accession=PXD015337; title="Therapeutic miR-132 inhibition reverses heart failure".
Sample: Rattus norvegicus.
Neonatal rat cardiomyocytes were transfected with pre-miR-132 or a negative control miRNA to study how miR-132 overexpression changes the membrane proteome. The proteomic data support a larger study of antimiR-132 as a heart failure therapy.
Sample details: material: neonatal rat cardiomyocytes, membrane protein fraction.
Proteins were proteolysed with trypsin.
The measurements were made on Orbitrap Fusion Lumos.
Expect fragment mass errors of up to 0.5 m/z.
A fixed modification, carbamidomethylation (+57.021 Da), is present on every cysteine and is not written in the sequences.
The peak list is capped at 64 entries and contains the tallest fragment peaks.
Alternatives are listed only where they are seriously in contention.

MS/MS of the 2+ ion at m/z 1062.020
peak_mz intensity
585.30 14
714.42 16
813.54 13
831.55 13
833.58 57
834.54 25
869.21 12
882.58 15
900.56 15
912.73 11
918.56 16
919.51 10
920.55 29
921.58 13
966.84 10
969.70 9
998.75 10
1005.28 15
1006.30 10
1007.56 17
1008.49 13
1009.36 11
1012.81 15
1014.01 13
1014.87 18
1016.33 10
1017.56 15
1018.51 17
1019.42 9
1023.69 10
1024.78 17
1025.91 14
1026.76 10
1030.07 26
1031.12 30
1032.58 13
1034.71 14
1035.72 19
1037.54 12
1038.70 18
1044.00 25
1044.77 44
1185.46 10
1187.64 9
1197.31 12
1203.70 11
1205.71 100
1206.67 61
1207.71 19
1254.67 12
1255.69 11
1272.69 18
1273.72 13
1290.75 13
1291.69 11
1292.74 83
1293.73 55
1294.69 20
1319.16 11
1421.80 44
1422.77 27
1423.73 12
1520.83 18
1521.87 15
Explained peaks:
833.58 → y8
920.55 → y9
1007.56 → y10
1205.71 → y12
1292.74 → y13
1421.80 → y14
1520.83 → y15
869.21 → y17²⁺
912.73 → y18²⁺
1012.81 → y20²⁺
831.55 → b8
918.56 → b9
1203.70 → b12
1290.75 → b13
1187.64 → y12-H2O
585.30 → b6-H2O
813.54 → b8-H2O
900.56 → b9-H2O
1272.69 → b13-H2O
834.54 → y8 13C
919.51 → b9 13C
921.58 → y9 13C
1008.49 → y10 13C
1206.67 → y12 13C
1273.72 → b13-H2O 13C
1291.69 → b13 13C
1293.73 → y13 13C
1422.77 → y14 13C
1521.87 → y15 13C
Peptide matches:
* VSISSEVESPTSSPSSSSLQK (prob. 99%)
Elemental formula: C87H147N23O38; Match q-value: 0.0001; Protein match: Copper-transporting ATPase 1 (Atp7a, P70705); Residues: 345-365; Neutral mass: 2122.025 Da; Order not fixed by the main ion series: S2-I3, S5-E6, P10-T11, P14-K21